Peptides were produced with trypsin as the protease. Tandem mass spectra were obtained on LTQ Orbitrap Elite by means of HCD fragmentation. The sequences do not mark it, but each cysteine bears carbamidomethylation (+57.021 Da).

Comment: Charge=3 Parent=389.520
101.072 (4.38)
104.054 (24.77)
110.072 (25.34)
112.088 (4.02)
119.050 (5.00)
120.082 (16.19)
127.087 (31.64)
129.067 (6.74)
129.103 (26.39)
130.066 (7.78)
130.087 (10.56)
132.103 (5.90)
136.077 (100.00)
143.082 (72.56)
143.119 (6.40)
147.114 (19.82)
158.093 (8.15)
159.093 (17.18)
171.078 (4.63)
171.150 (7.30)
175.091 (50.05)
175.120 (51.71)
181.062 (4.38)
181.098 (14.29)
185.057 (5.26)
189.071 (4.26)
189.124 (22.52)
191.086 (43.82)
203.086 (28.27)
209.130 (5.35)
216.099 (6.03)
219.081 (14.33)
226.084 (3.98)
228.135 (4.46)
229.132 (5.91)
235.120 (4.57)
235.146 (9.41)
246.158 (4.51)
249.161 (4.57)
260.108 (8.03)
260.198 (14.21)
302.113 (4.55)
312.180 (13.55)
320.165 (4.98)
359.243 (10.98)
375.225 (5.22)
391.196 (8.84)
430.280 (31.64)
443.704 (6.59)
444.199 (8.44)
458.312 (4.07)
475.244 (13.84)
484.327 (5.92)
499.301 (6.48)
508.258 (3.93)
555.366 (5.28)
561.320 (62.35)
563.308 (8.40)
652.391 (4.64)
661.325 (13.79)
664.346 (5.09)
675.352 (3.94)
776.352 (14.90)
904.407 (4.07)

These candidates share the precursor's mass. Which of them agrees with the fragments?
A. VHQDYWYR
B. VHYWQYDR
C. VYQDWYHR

Result: C, VYQDWYHR. In terms of matched b and y ions, the counts are 1 for A, 1 for B and 7 for C.

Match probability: 99%
Identified fragments: {"101.072": "imm Q", "110.072": "imm H", "112.088": "imm R-NH3", "136.077": "imm Y", "158.093": "y1-NH3", "159.093": "imm W", "175.120": "y1", "235.146": "a2", "312.180": "y2", "391.196": "b3", "443.704": "y6-H2O++", "444.199": "y6-NH3++", "475.244": "y3", "661.325": "y4", "776.352": "y5", "904.407": "y6"}